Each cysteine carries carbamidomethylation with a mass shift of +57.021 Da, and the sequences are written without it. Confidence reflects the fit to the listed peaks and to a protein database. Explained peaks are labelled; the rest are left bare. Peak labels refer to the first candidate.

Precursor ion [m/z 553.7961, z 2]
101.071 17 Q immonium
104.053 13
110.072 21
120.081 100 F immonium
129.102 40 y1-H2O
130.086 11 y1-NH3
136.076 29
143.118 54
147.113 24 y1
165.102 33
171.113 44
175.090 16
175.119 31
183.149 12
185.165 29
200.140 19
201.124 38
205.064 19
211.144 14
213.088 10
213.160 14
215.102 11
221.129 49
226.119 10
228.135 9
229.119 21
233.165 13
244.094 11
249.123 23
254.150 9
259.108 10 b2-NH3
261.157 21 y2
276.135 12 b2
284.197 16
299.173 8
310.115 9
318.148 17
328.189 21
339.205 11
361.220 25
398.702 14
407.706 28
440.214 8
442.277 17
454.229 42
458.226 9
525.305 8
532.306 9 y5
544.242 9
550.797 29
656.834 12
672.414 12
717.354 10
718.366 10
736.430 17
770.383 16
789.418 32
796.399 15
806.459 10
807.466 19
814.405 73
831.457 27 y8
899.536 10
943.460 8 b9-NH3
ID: FQDALSAINK 90%
PTMs: none
Error: +0.8 ppm
Precursor neutral mass: 1105.578 Da
Residues whose order the peaks leave open: F1-Q2, D3-L5, S6-I8

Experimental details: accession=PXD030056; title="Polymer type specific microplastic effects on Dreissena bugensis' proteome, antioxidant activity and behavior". Taxon: Dreissena rostriformis bugensis. enzyme=trypsin. Measured on Q Exactive HF-X.